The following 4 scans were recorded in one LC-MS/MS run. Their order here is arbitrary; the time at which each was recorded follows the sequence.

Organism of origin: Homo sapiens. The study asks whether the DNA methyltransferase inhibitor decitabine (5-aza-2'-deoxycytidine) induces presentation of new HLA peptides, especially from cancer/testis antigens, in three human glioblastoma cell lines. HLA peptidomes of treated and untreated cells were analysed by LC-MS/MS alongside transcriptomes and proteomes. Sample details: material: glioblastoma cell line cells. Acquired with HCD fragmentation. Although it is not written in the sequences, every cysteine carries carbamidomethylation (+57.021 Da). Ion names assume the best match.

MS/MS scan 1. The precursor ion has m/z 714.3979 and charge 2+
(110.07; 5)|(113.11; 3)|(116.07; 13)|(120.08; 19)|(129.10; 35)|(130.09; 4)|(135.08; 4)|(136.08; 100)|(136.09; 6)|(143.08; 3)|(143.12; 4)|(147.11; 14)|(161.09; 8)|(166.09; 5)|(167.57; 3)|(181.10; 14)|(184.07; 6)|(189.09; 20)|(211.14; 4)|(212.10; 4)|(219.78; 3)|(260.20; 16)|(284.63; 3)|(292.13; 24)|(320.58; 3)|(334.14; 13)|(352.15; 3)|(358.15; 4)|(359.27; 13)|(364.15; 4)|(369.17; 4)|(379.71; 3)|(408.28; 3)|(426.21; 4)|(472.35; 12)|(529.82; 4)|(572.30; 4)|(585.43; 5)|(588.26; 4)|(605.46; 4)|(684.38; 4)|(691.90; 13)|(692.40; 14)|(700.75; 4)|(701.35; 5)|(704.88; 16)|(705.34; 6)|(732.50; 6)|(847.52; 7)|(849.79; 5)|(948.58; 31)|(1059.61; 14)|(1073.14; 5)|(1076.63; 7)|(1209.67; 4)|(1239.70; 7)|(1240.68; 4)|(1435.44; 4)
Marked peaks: [(147.11, "y1 +K"), (260.20, "y2 +L"), (359.27, "y3 +V"), (472.35, "y4 +L"), (585.43, "y5 +I"), (732.50, "y6 +F"), (847.52, "y7 +D"), (948.58, "y8 +T"), (1076.63, "y9 +Q"), (1239.70, "y10 +Y"), (189.09, "b2 +ST"), (352.15, "b3 +Y"), (129.10, "y1-H2O"), (130.09, "y1-NH3"), (1059.61, "y9-NH3"), (529.82, "y9-H2O++"), (334.14, "b3-H2O"), (161.09, "a2"), (292.13, "int. YQ"), (364.15, "int. TDF"), (120.08, "imm. F"), (136.08, "imm. Y")]
Match: STYQTDFILVLK [almost certain]
tR = 153.6 min

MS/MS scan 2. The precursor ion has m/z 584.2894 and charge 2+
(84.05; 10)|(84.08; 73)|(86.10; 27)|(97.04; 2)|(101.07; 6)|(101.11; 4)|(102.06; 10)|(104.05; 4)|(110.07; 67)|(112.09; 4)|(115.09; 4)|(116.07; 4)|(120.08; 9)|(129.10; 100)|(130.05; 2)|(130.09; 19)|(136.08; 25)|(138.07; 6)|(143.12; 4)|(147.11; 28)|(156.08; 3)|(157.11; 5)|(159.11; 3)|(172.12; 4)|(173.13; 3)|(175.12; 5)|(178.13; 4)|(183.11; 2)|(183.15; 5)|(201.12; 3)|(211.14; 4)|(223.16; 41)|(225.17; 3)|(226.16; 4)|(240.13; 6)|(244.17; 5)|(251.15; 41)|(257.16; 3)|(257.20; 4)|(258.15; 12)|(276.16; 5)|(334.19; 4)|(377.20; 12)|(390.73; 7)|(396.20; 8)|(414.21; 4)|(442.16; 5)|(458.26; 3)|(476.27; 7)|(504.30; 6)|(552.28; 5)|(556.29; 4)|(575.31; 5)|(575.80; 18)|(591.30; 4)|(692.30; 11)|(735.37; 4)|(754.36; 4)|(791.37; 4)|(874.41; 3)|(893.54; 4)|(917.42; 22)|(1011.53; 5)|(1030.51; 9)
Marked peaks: [(147.11, "y1 +K"), (276.16, "y2 +E"), (377.20, "y3 +T"), (476.27, "y4 +V"), (591.30, "y5 +N[+0.9840]"), (754.36, "y6 +Y"), (917.42, "y7 +Y"), (1030.51, "y8 +L"), (251.15, "b2 +HL"), (414.21, "b3 +Y"), (692.30, "b5 +YN[+0.9840]"), (791.37, "b6 +V"), (129.10, "y1-H2O"), (130.09, "y1-NH3"), (258.15, "y2-H2O"), (458.26, "y4-H2O"), (396.20, "b3-H2O"), (874.41, "b7-H2O"), (223.16, "a2"), (173.13, "int. VT-CO"), (183.11, "int. VT-H2O"), (201.12, "int. VT"), (442.16, "int. YYN[+0.9840]"), (84.05, "imm. E-H2O"), (84.08, "imm. K-NH3"), (86.10, "imm. L/I"), (101.11, "imm. K"), (102.06, "imm. E"), (110.07, "imm. H"), (136.08, "imm. Y")]
Match: HLYYN[+0.9840]VTEK [almost certain]
tR = 85.7 min

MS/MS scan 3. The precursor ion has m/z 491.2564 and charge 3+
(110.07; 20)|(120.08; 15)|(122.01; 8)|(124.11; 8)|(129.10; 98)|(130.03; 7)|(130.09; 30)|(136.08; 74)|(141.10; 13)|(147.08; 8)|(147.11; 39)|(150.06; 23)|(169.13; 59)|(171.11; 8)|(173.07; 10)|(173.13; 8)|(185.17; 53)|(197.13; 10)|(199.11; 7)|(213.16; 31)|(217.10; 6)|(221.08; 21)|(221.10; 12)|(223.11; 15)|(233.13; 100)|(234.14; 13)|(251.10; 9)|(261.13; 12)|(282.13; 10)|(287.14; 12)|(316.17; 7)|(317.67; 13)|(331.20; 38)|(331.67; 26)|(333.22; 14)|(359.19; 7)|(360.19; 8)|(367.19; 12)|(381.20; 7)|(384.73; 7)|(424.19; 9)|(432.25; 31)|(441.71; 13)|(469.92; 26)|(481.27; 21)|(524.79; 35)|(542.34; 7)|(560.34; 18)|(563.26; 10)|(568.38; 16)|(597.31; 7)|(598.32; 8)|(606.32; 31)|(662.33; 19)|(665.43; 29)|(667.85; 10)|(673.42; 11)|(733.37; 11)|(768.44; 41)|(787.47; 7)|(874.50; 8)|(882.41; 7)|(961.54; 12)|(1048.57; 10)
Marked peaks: [(147.11, "y1 +K"), (234.14, "y2 +S"), (331.20, "y3 +P"), (432.25, "y4 +T"), (560.34, "y5 +K"), (673.42, "y6 +L"), (787.47, "y7 +N"), (874.50, "y8 +S"), (961.54, "y9 +S"), (481.27, "y9++"), (1048.57, "y10 +S"), (524.79, "y10++"), (606.32, "y11++ +Y"), (261.13, "b2 +M[+15.9949]I"), (424.19, "b3 +Y"), (129.10, "y1-H2O"), (130.09, "y1-NH3"), (542.34, "y5-H2O"), (597.31, "y11-H2O++"), (197.13, "b2-CH4SO"), (360.19, "b3-CH4SO"), (233.13, "a2"), (469.92, "precursor-CH4SO+++"), (171.11, "int. TP-CO"), (199.11, "int. TP"), (223.11, "int. YS-CO"), (251.10, "int. YS"), (136.08, "imm. Y")]
Match: M[+15.9949]IYSSSNLKTPSK [almost certain]
tR = 75.6 min

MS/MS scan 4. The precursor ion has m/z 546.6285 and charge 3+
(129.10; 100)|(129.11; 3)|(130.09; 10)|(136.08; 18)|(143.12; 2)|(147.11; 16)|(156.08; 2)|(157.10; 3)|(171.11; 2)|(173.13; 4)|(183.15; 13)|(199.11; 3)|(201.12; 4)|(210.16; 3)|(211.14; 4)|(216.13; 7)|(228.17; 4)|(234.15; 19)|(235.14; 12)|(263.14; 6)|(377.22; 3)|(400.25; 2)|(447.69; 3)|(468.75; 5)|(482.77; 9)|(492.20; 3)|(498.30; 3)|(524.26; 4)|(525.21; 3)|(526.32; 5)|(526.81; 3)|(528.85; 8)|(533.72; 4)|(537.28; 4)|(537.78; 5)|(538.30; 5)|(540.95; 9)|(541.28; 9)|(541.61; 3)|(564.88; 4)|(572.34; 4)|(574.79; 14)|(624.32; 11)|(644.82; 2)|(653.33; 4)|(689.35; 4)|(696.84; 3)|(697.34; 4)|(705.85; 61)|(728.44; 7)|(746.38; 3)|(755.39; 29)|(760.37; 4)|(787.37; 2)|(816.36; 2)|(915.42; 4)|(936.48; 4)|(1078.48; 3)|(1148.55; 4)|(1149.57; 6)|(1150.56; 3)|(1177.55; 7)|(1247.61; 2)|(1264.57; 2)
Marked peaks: [(147.11, "y1 +K"), (234.15, "y2 +S"), (524.26, "y11++"), (1148.55, "y12 +T"), (574.79, "y12++"), (624.32, "y13++ +V"), (705.85, "y14++ +Y"), (755.39, "y15++ +V"), (228.17, "b2 +KV"), (653.33, "b13++"), (746.38, "b15++ +VS"), (129.10, "y1-H2O"), (130.09, "y1-NH3"), (216.13, "y2-H2O"), (696.84, "y14-H2O++"), (697.34, "y14-NH3++"), (210.16, "b2-H2O"), (211.14, "b2-NH3"), (644.82, "b13-NH3++"), (540.95, "precursor-NH3+++"), (157.10, "int. GV"), (173.13, "int. VT-CO"), (201.12, "int. VT"), (235.14, "int. VY-CO"), (263.14, "int. VY"), (129.11, "imm. R"), (136.08, "imm. Y"), (541.28, "precursor-NH3+++ isotope")]
Match: KVYVTGGRGSENGVSK [almost certain]
tR = 54.3 min